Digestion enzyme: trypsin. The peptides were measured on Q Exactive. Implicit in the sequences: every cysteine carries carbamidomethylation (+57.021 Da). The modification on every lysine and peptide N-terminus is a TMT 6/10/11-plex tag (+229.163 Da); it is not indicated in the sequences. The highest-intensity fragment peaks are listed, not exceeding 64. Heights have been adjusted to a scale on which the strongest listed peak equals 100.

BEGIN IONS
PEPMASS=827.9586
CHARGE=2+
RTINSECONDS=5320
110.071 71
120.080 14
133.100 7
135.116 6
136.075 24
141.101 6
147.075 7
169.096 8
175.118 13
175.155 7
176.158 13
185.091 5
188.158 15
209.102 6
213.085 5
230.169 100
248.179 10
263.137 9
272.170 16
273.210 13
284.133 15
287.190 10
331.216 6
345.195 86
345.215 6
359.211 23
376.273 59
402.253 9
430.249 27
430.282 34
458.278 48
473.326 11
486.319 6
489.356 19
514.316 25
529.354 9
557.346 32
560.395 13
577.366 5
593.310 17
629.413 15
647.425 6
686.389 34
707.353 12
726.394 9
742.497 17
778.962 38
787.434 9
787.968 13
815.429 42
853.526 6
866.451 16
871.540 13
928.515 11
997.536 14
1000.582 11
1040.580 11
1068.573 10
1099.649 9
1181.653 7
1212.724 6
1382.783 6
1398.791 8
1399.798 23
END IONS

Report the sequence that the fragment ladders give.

Charge 2+ and m/z 827.9586 put the neutral mass of the precursor at 1653.903 Da.

y series (read from the C-terminus; start 19.018, water plus a proton):
y1 376.273: +357.255 = K(+229.16)
y2 489.356: +113.083 = L/I
y3 560.395: +71.039 = A
MH+ - last y ion: 1094.51 = an unassigned stretch

The b ions, taken from the N-terminus, build up from a proton (1.007):
b1 345.195: +344.188 = D with the terminal +229.16
b2 458.278: +113.083 = L/I
b3 557.346: +99.068 = V
b4 686.389: +129.043 = E
b5 815.429: +129.040 = E
b6 928.515: +113.086 = L/I

b 928.515 plus y 560.395 differs from the neutral mass plus two protons by 167.01 = S(+79.97)

DIVEELS[+79.9663]ALK is the matched peptide, and its calculated mass is 1653.900 Da. These steps cannot tell L from I.

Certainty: secure, 99%
Ion assignments: tag ion (230.17), b1 (345.20), y1 (376.27), a2 (430.28), b2 (458.28), y2 (489.36), a3 (529.35), b3 (557.35), y3 (560.40), y4-H3PO4 (629.41), b4 (686.39), y5-H3PO4 (742.50), precursor-H3PO4²⁺ (778.96), a5 (787.43), b5 (815.43), y6-H3PO4 (871.54), b6 (928.52), b7-H3PO4 (997.54), y7-H3PO4 (1000.58), b8-H3PO4 (1068.57), y8-H3PO4 (1099.65), b9-H3PO4 (1181.65), y9-H3PO4 (1212.72)